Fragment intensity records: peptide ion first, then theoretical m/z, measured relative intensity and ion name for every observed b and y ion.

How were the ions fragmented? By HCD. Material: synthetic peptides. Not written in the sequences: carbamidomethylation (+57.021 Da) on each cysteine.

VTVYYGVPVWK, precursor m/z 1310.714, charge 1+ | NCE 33
147.113 1 y1
201.123 3 b2
300.192 5 b3
333.192 45 y2
432.261 3 y3
463.255 6 b4
529.313 100 y4
628.382 3 y5
683.340 7 b6
685.403 7 y6
782.408 3 b7
848.466 3 y7
1011.530 2 y8

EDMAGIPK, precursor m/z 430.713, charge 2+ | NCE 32
147.113 9 y1
243.158 1 y5^2
244.166 100 y2
245.077 7 b2
308.678 1 y6^2
357.250 3 y3
376.117 1 b3
414.271 17 y4
485.308 24 y5
504.176 1 b5
616.349 7 y6
731.376 2 y7

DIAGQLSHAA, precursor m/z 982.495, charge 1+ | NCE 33
161.092 1 y2
229.118 24 b2
298.151 100 y3
300.155 28 b3
357.177 17 b4
385.183 67 y4
485.235 41 b5
498.267 25 y5
598.320 25 b6
626.326 4 y6
683.347 17 y7
685.352 17 b7
754.384 14 y8
822.410 33 b8
867.468 6 y9
893.448 32 b9